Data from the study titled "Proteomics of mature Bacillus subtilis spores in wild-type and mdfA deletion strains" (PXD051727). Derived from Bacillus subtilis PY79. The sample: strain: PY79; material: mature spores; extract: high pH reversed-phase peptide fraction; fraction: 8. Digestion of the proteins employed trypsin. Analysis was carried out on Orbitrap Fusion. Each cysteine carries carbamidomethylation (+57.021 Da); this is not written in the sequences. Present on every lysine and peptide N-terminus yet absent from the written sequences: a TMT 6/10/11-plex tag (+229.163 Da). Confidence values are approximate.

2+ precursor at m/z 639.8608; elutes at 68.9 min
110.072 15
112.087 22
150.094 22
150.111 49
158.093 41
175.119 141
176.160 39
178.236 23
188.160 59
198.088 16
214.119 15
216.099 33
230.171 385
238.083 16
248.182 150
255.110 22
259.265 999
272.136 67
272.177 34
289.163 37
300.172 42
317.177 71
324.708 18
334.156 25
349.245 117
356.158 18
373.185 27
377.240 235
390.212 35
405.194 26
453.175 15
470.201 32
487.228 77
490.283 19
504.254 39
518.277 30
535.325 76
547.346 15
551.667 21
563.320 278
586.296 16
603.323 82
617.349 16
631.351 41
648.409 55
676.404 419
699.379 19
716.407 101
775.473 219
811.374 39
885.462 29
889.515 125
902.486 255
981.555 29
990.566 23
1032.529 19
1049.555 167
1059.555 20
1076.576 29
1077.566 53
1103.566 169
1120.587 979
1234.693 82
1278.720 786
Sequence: FWLVNTNR - near certain, 99%
Chemical formula: C57[13C]4H92N15[15N]O14
Calculated mass: 1277.7083 Da
Share of listed intensity explained: 52%
From protein: D-alanyl-D-alanine carboxypeptidase DacF (dacF, P38422)
Protein positions: 211-218
Taxon: Bacillus subtilis
Fragment matches:
m/z 1278.720: prec
m/z 676.404: b3
m/z 230.171: cleaved tag
m/z 563.320: b2
m/z 902.486: y7
m/z 377.240: b1
m/z 775.473: b4
m/z 175.119: y1
m/z 889.515: b5
m/z 349.245: a1
m/z 716.407: y6
m/z 603.323: y5
m/z 487.228: y4-17
m/z 535.325: a2
m/z 272.136: y2-17
m/z 648.409: a3
m/z 158.093: y1-17
m/z 631.351: prec-17^2+
m/z 504.254: y4
m/z 289.163: y2
m/z 390.212: y3
m/z 885.462: y7-17
m/z 373.185: y3-17
m/z 990.566: b6
m/z 112.087: Imm-R-17
m/z 699.379: y6-17
m/z 586.296: y5-17